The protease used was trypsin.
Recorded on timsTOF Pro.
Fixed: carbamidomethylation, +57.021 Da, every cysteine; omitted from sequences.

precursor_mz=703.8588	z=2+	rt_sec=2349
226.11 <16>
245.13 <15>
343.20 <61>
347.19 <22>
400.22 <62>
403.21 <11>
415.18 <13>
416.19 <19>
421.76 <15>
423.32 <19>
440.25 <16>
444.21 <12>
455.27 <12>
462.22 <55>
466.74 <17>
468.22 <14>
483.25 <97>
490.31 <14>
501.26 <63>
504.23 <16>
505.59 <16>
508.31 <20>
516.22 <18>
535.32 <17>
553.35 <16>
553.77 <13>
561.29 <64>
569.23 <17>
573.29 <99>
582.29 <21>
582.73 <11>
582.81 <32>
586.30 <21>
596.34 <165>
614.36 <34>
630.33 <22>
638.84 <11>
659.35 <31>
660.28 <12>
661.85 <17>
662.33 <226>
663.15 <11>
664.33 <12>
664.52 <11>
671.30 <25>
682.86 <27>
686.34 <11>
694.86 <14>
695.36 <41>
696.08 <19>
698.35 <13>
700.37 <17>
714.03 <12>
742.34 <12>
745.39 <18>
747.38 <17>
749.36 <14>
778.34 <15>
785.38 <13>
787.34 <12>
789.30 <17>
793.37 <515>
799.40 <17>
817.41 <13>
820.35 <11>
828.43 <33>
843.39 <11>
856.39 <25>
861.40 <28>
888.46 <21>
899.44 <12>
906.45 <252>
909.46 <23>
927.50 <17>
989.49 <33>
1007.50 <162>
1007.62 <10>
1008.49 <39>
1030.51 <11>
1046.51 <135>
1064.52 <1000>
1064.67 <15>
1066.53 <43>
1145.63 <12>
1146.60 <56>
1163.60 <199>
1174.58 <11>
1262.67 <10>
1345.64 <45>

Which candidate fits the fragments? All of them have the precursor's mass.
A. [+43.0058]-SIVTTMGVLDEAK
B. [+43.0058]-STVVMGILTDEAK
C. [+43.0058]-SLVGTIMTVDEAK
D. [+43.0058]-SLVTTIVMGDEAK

Best fit: C

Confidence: good
What each peak is:
245.13 → internal-IM
343.20 → b3
347.19 → y3
400.22 → b4
444.21 → y4-H2O
462.22 → y4
483.25 → b5-H2O
501.26 → b5
561.29 → y5
573.29 → y11-H2O(2+)
582.29 → y11(2+)
596.34 → b6-H2O
630.33 → y12-NH3(2+)
638.84 → y12(2+)
662.33 → y6
694.86 → parent-H2O(2+)
695.36 → parent-NH3(2+)
745.39 → b7
793.37 → y7
828.43 → b8-H2O
888.46 → y8-H2O
906.45 → y8
927.50 → b9-H2O
989.49 → y9-H2O
1007.50 → y9
1046.51 → y10-H2O
1064.52 → y10
1163.60 → y11